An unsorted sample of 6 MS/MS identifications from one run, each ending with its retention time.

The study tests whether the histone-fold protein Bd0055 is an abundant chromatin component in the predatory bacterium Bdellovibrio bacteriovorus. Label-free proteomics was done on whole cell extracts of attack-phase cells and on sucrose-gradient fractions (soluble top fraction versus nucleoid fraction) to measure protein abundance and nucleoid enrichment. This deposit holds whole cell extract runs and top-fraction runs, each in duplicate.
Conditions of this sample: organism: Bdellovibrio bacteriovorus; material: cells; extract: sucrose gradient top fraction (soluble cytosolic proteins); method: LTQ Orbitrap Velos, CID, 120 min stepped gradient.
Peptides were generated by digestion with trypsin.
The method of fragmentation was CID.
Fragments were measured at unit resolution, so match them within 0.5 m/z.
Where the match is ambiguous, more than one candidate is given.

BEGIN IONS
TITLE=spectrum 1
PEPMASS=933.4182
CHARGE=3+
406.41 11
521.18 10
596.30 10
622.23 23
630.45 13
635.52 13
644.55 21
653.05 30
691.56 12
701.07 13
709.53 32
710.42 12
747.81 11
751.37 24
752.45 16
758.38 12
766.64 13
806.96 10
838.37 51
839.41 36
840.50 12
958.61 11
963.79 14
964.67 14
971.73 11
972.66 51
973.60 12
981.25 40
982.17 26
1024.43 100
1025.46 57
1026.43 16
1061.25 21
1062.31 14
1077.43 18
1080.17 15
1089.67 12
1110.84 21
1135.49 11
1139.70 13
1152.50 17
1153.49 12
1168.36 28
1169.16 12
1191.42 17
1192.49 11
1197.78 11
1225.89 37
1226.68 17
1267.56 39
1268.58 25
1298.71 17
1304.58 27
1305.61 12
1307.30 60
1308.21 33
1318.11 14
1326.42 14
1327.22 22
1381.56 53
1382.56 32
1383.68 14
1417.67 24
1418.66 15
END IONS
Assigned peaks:
521.18,y4
596.30,b10++
622.23,y5
653.05,b11++
691.56,y11++
709.53,b12++
747.81,y12++
751.37,y6
766.64,b13++
838.37,y7
981.25,b16++
1024.43,y8
1025.46,y8 iso1
1061.25,y17++
1077.43,b9
1080.17,b18-H2O++
1110.84,y18++
1135.49,y9-NH3
1139.70,b19++
1152.50,y9
1153.49,y9 iso1
1168.36,y19++
1191.42,b10
1192.49,b10 iso1
1225.89,y20++
1267.56,y10
1268.58,y10 iso1
1304.58,b11
1305.61,b11 iso1
1307.30,y21++
1326.42,b22++
1381.56,y11
1382.56,y11 iso1
1417.67,b12
1418.66,b12 iso1
Ranking:
- GQYDDVNRENLLNDQWSETDMQK [0.99]
Recorded at 108.6 min

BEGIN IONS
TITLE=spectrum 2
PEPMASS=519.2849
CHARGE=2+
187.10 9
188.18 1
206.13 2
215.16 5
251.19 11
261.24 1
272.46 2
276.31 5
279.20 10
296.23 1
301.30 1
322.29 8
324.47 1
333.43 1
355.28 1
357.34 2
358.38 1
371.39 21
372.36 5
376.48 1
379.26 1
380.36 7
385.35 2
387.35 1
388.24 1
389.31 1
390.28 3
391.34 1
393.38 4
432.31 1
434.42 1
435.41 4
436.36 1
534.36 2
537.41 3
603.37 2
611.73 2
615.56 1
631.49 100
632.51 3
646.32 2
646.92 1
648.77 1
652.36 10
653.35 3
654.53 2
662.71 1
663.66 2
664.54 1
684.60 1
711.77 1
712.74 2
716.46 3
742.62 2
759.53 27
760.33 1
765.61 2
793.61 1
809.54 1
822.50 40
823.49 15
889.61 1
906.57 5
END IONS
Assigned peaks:
251.19,a2
279.20,b2
322.29,y2
380.36,y6++
390.28,b3-NH3
391.34,b3-NH3 iso1
435.41,y3
436.36,y3 iso1
534.36,y4
631.49,y5
632.51,y5 iso1
716.46,b6
742.62,y6-NH3
759.53,y6
760.33,y6 iso1
906.57,y7
Ranking:
- MFQPVIFR [0.99]
Recorded at 111.4 min

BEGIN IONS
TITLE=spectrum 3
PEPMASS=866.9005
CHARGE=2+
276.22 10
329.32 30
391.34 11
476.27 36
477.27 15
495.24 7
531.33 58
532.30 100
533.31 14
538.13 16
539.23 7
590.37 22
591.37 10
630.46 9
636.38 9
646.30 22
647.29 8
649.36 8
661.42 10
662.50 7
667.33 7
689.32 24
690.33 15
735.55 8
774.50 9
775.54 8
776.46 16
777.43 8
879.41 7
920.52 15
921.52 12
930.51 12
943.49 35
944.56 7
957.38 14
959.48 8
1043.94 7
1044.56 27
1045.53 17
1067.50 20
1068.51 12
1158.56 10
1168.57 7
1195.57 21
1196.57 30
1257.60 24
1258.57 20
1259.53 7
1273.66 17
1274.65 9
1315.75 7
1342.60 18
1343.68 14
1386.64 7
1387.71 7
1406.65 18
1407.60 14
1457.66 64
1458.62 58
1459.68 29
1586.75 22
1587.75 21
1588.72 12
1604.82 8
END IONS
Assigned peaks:
276.22,y2
391.34,y3
476.27,b4
477.27,b4 iso1
538.13,y4
539.23,y4 iso1
590.37,b5
591.37,b5 iso1
649.36,y5-NH3
661.42,a6
689.32,b6
776.46,b7
777.43,b7 iso1
920.52,b9
957.38,y8
1044.56,y9
1045.53,y9 iso1
1067.50,b10
1068.51,b10 iso1
1195.57,b11
1257.60,y11
1258.57,y11 iso1
1342.60,b12
1343.68,b12 iso1
1457.66,b13
1458.62,b13 iso1
1586.75,b14
1587.75,b14 iso1
Ranking:
- GRFDNVSGSFQFDEK [0.99]
Recorded at 91.7 min

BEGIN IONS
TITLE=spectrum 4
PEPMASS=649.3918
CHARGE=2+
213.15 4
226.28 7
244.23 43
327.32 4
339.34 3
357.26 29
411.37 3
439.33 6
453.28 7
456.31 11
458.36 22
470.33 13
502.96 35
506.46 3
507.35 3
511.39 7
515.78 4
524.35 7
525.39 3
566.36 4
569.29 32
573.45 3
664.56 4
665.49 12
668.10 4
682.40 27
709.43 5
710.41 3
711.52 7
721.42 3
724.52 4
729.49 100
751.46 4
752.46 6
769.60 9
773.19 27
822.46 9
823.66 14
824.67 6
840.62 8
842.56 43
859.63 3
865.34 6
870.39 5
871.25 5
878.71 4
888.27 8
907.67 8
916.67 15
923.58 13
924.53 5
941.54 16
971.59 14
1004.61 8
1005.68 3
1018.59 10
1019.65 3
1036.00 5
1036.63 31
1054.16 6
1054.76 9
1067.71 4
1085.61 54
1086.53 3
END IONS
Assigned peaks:
213.15,b2
226.28,y2-H2O
244.23,y2
327.32,b3
339.34,y3-H2O
357.26,y3
439.33,b4-NH3
456.31,b4
458.36,y4
511.39,y5-H2O
569.29,b5
664.56,b6-H2O
665.49,b6-NH3
682.40,b6
711.52,y7-H2O
729.49,y7
751.46,b7-H2O
752.46,b7-NH3
769.60,b7
822.46,b8-H2O
840.62,b8
842.56,y8
923.58,b9-H2O
941.54,b9
971.59,y9
1036.63,b10-H2O
1054.76,b10
1067.71,y10-H2O
1085.61,y10
1086.53,y10 iso1
Ranking:
- LVNELLSATLPK [0.99]
Recorded at 118.4 min

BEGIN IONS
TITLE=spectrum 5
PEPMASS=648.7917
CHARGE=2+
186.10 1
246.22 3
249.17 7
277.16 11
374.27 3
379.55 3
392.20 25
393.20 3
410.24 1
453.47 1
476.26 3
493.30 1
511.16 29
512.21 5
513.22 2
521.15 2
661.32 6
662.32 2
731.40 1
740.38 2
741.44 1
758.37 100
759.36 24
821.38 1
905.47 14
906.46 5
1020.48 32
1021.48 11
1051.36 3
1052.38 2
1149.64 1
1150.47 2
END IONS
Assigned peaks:
246.22,y2
249.17,a2
277.16,b2
374.27,b3-H2O
392.20,b3
393.20,b3 iso1
476.26,y4
511.16,a4 or y9++
661.32,y6
662.32,y6 iso1
740.38,y7-H2O
758.37,y7
759.36,y7 iso1
821.38,b7
905.47,y8
906.46,y8 iso1
1020.48,y9
1021.48,y9 iso1
1051.36,b9
1052.38,b9 iso1
1150.47,b10
Ranking:
- FEDFPGQDDVK [0.99]
Recorded at 86.4 min

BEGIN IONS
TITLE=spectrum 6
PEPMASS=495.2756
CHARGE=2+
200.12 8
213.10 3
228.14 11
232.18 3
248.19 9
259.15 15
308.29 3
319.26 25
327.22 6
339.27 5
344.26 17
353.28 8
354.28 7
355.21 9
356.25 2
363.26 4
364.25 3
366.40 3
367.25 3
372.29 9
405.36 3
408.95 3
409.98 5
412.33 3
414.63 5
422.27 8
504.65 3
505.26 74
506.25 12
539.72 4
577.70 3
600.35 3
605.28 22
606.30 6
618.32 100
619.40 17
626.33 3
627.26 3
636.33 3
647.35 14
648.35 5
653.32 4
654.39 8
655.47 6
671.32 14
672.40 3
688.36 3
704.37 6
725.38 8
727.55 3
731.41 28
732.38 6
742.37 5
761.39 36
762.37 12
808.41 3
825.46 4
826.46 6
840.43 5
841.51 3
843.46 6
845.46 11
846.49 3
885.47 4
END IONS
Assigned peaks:
248.19,y2
259.15,b3
319.26,y3
355.21,b4-NH3
356.25,b4-NH3 iso1
372.29,b4
505.26,y4
506.25,y4 iso1
600.35,y5-H2O
618.32,y5
619.40,y5 iso1
653.32,b6-H2O
654.39,b6-NH3
671.32,b6
672.40,b6 iso1
725.38,b7-NH3
731.41,y6
732.38,y6 iso1
742.37,b7
825.46,b8-H2O
826.46,b8-NH3
843.46,b8
845.46,y7
846.49,y7 iso1
885.47,y8-NH3
Ranking:
- SGNLLWATK [0.99]
Recorded at 83.1 min